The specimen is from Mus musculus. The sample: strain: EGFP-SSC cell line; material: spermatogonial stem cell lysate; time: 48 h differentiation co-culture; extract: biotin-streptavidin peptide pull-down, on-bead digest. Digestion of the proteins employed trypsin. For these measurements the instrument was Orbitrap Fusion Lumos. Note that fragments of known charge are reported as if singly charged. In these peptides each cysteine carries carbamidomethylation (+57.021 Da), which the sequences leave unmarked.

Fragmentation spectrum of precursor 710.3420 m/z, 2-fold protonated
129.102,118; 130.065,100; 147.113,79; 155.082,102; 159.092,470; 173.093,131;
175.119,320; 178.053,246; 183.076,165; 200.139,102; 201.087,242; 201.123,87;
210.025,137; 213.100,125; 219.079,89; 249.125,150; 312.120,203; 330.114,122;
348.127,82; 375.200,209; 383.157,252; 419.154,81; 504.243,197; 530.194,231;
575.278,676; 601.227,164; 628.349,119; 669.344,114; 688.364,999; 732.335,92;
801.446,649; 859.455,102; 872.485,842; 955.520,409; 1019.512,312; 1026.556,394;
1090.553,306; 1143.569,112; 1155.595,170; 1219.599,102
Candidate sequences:
1. Q(deam)AEAM(ox)ALLAEAER: 0.99
Chemical formula: C58H98N16O23S | Theoretical neutral mass: 1418.6711 Da | Mass error: -1.2 ppm | Backbone bonds with an ion: 10 of 12 | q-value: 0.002 | Protein's organism: Mus musculus | Order taken from the database: Q1-A2, A11-E12
Ions assigned: a2 = 173.093, y1 = 175.119, b2-H2O = 183.076, b2 = 201.087, internal AM(ox) = 219.079, b3-H2O = 312.120, y3 = 375.200, b4-H2O = 383.157, y4 = 504.243, b5-H2O = 530.194, y5 = 575.278, b6-H2O = 601.227, y6 = 688.364, y7 = 801.446, y8 = 872.485, y9-CH4SO = 955.520, y9 = 1019.512, y10-CH4SO = 1026.556, y10 = 1090.553, y11-CH4SO = 1155.595, y11 = 1219.599